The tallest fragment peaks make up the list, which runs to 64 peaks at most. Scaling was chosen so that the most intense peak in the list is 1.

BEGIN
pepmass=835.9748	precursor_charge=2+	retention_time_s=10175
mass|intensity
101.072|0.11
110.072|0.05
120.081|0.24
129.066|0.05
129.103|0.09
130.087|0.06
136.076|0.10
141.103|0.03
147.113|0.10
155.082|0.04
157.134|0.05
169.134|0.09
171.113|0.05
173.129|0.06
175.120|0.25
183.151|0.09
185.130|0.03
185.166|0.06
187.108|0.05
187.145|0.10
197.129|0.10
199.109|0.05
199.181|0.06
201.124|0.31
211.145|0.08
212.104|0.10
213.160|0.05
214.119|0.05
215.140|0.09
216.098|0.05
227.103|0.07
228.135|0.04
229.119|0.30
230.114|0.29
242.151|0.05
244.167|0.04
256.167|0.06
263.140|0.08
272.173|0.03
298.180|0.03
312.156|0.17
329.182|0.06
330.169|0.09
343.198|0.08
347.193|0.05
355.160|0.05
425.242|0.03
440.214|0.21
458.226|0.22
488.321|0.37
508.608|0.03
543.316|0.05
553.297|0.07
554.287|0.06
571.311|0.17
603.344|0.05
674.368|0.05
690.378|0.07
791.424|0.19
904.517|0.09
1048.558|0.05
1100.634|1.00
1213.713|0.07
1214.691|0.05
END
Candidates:
1) DLTQLPVITSN(deam)TIVR [0.99]
Modifications: deamidation on N11
Formula: C73H127N19O25
Mass error: +6.0 ppm
Explained intensity: 72%
Annotated peaks: 101.07 immonium Q, 169.13 int PV-CO, 175.12 y1+, 183.15 int LP-CO, 185.17 int VI-CO, 187.15 int LT-CO, 197.13 int PV, 201.12 a2+, 211.15 int LP, 212.10 int TQ-H2O, 213.16 int VI, 215.14 int LT, 229.12 b2+, 230.11 int TQ, 242.15 int QL, 312.16 b3-H2O+, 330.17 b3+, 343.20 int LTQ, 440.21 b4-H2O+, 458.23 b4+, 488.32 y4+, 543.32 a5+, 553.30 b5-H2O+, 554.29 b5-NH3+, 571.31 b5+, 603.34 y5+, 690.38 y6+, 791.42 y7+, 904.52 y8+, 1100.63 y10+, 1213.71 y11+

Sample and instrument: Organism: Homo sapiens. Recorded for this sample: method: Q Exactive, LC-MS/MS. Digestion: trypsin. Precursors were fragmented using HCD.